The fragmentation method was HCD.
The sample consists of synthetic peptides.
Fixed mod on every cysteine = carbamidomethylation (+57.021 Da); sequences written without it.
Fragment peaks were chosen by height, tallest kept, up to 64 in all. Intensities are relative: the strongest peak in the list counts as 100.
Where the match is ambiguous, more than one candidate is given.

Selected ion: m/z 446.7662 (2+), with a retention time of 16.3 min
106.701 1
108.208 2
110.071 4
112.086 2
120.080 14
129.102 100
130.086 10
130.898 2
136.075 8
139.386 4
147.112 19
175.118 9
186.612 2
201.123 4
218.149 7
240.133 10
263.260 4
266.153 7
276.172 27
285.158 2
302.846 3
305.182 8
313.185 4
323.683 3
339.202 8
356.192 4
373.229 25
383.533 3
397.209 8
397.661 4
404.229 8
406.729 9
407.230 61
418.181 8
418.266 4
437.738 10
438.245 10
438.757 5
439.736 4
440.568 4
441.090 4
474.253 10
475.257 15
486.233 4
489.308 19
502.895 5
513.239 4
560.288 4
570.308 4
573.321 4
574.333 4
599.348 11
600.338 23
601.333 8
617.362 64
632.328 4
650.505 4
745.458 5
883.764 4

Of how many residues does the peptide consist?
Length: 8 residues.

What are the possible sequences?
FKQALSAK (confidence 99%)

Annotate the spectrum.
immonium F	120.080
y1-H2O	129.102
y1-NH3	130.086
y1	147.112
y2-NH3	201.123
y2	218.149
b2	276.172
y3	305.182
internal QAL	313.185
y7²⁺	373.229
b3	404.229
y4	418.266
parent-NH3²⁺	438.245
y5	489.308
y6-H2O	599.348
y6-NH3	600.338
y6	617.362
y7	745.458

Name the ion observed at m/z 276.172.
mz=276.172; ion=b2; description=the first 2 residues (FK), charge 1+

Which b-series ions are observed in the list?
b2 and b3.

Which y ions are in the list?
y1, y2, y3, y4, y5, y6 and y7.